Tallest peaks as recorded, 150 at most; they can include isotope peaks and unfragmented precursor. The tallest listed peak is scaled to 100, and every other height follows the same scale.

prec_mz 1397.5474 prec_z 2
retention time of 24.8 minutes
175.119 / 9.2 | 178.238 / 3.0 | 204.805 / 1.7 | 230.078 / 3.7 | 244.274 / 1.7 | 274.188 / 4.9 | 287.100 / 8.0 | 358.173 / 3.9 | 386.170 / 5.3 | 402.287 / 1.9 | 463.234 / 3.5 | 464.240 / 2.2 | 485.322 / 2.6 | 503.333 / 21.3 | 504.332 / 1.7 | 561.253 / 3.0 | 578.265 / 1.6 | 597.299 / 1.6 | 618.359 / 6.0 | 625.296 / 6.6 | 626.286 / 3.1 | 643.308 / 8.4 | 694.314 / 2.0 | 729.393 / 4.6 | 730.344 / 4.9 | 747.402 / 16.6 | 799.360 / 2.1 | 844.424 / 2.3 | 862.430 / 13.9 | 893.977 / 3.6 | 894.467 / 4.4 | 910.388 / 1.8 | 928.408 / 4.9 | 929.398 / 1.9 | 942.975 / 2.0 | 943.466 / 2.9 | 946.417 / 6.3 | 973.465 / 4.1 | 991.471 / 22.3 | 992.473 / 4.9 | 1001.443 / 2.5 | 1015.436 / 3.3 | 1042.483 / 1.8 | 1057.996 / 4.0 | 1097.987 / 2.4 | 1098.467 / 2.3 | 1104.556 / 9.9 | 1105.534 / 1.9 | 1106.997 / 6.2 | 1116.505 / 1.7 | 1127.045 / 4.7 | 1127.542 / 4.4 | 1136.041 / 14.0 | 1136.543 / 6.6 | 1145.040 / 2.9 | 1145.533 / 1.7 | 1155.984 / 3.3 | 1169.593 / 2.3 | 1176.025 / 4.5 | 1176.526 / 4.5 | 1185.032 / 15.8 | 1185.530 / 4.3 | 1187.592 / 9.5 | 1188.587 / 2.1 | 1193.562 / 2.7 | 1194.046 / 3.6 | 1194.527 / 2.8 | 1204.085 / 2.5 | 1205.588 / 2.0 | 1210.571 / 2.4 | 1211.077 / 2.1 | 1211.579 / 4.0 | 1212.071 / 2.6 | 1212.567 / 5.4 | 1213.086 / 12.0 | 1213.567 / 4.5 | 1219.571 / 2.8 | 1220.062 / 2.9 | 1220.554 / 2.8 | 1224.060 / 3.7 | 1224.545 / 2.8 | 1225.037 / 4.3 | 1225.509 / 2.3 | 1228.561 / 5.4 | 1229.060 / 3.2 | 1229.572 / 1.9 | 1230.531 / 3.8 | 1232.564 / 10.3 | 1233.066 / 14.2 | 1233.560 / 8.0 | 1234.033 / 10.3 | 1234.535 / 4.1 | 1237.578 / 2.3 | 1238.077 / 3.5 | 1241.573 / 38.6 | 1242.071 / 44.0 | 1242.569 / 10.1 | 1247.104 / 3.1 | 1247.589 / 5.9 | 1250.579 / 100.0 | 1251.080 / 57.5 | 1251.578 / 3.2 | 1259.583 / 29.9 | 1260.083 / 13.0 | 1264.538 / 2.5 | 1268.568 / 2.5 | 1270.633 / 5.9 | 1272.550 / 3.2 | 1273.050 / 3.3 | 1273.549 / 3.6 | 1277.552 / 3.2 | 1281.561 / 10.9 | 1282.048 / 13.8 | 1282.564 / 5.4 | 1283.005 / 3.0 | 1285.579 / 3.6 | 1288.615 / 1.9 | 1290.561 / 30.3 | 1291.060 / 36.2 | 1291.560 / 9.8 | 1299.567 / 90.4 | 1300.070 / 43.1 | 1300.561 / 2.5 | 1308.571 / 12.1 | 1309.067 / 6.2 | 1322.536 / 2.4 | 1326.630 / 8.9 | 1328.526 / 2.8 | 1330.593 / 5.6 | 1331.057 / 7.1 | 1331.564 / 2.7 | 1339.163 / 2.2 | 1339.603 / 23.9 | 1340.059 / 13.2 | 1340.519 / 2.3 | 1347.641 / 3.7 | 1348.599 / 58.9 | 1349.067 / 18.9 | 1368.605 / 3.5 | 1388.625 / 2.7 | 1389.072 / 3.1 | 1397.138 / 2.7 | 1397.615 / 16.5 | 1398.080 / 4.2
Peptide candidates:
1) NDGVKESSES(ph)TNT(ph)T(ph)IEDEDTKVR: 0.70
2) NDGVKESSEST(ph)NT(ph)T(ph)IEDEDTKVR: 0.20
The doubt is over which residue is modified.
Peaks accounted for under the best match: 991.47 y8; 503.33 y4; 747.40 y6; 862.43 y7; 1234.03 y21-98^2; 1104.56 y9; 1187.59 y10-98; 175.12 y1; 643.31 b6; 287.10 b3; 625.30 b6-18; 946.42 b9; 618.36 y5; 386.17 b4; 274.19 y2; 928.41 b9-18; 992.47 y8 M+1; 730.34 b7; 729.39 y6-18; 1234.54 y21-98^2 M+1; 973.47 y8-18; 358.17 a4; 1230.53 b12-98; 230.08 b2; 1285.58 y10; 1368.61 y11-98; 1015.44 b10-98; 1155.98 y19-98^2; 626.29 b6-17; 1283.01 y21^2; 485.32 y4-18; 844.42 y7-18; 1340.52 y22^2; 1188.59 y10-98 M+1; 799.36 b8-18; 402.29 y3; 929.40 b9-17; 504.33 y4 M+1

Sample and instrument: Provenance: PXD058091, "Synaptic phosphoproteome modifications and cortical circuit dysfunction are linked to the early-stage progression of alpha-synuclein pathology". Origin (species): Mus musculus. Sample details: strain: C57; material: sensorimotor cortex homogenate; treatment: alpha-synuclein preformed fibrils; time: 3 months post-injection; extract: phosphopeptide enrichment (PolyMAC). Digestion of the proteins employed trypsin. How were the spectra acquired? On Orbitrap Fusion Lumos, using HCD.